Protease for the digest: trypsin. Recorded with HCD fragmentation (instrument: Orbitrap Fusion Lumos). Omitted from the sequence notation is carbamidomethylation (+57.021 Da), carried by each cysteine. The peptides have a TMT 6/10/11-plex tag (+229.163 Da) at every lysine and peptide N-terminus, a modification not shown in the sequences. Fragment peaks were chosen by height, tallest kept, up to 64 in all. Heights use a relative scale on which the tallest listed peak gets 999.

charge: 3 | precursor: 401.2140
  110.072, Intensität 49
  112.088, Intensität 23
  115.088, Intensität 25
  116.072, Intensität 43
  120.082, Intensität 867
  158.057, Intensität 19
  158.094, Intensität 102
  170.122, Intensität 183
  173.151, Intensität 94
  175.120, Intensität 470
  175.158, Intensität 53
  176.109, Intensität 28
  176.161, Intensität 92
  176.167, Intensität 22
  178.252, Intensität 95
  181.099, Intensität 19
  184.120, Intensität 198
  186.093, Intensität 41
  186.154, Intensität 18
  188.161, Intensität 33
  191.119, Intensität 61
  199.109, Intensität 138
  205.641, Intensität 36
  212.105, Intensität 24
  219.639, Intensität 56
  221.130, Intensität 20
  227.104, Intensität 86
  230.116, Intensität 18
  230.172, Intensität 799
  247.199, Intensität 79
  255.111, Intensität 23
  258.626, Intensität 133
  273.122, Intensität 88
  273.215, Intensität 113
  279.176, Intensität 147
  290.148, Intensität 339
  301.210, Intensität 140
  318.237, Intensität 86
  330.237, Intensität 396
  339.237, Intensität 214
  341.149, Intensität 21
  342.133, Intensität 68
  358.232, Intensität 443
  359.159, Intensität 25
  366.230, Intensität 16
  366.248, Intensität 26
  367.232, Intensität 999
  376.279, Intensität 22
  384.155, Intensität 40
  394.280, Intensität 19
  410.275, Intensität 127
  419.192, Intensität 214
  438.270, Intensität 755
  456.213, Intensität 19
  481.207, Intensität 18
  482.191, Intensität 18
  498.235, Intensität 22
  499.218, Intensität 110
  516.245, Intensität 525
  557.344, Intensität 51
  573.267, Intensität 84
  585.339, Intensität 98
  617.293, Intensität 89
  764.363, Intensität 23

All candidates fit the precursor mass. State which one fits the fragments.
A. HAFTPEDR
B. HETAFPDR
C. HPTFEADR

The peptide is HAFTPEDR (A).

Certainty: 99%
Peak annotations: {"immonium H": 110.072, "immonium R-NH3": 112.088, "immonium F": 120.082, "y(1)-NH3": 158.094, "y(1)": 175.120, "internal TP-H2O": 181.099, "b(1)++": 184.120, "internal TP": 199.109, "b(2)++": 219.639, "internal PE": 227.104, "whole tag": 230.172, "y(4)++": 258.626, "y(2)-NH3": 273.122, "y(2)": 290.148, "a(1)": 339.237, "internal PED": 342.133, "b(1)": 367.232, "a(2)": 410.275, "y(3)": 419.192, "b(2)": 438.270, "y(4)-H2O": 498.235, "y(4)-NH3": 499.218, "y(4)": 516.245, "a(3)": 557.344, "b(3)": 585.339, "y(5)": 617.293, "y(6)": 764.363}